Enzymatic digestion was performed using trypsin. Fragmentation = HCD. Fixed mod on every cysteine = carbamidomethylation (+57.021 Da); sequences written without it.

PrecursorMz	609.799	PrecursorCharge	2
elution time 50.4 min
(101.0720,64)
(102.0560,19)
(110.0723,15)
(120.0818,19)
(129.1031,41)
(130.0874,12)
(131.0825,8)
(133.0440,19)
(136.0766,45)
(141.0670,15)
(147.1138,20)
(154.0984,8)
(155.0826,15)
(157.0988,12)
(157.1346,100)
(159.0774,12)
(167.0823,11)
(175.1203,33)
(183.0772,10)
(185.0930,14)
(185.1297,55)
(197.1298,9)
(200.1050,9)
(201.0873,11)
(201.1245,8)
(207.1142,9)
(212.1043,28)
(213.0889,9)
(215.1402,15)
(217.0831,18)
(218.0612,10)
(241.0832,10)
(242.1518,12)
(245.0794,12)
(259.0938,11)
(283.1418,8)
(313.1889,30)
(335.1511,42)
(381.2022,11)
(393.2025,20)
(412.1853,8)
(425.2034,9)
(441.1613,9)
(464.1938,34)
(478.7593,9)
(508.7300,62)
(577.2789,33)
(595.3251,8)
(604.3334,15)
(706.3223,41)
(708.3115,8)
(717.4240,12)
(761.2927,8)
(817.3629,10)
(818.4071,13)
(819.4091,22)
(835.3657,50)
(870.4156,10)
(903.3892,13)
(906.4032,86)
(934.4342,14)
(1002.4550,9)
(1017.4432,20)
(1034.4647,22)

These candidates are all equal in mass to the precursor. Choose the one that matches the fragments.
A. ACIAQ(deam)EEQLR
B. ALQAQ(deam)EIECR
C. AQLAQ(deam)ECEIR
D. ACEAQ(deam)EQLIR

B, sequence ALQAQ(deam)EIECR. How many b and y ions does each candidate match? 1 for A, 10 for B, 7 for C and 1 for D.

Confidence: confident, 99%
Fragment ions:
101.0720 → imm Q
102.0560 → imm E
133.0440 → imm C(cam)
157.1346 → a2
175.1203 → y1
185.1297 → b2
200.1050 → internal-QA
201.0873 → internal-AQ(deam)
241.0832 → internal-Q(deam)E-H2O
242.1518 → internal-LQ
259.0938 → internal-Q(deam)E
313.1889 → b3
335.1511 → y2
464.1938 → y3
508.7300 → y8-H2O++
577.2789 → y4
706.3223 → y5
817.3629 → y6-H2O
835.3657 → y6
906.4032 → y7
1017.4432 → y8-NH3
1034.4647 → y8